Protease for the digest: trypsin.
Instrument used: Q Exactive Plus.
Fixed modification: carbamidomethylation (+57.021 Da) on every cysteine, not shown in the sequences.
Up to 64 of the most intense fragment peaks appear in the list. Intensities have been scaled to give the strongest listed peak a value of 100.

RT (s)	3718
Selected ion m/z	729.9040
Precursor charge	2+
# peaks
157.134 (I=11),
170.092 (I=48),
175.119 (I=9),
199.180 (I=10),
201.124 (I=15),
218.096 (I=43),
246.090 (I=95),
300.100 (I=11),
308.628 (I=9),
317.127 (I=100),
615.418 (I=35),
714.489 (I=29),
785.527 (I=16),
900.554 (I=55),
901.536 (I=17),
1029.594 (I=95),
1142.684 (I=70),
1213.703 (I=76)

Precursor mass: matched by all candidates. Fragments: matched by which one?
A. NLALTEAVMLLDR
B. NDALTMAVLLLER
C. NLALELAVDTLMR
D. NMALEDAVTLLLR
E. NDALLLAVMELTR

Result: D, NMALEDAVTLLLR.

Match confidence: firm
Explained peaks: 175.119 [y1] | 201.124 [int(VT)] | 218.096 [a2] | 246.090 [b2] | 300.100 [b3-NH3] | 317.127 [b3] | 615.418 [y5] | 714.489 [y6] | 785.527 [y7] | 900.554 [y8] | 1029.594 [y9] | 1142.684 [y10] | 1213.703 [y11]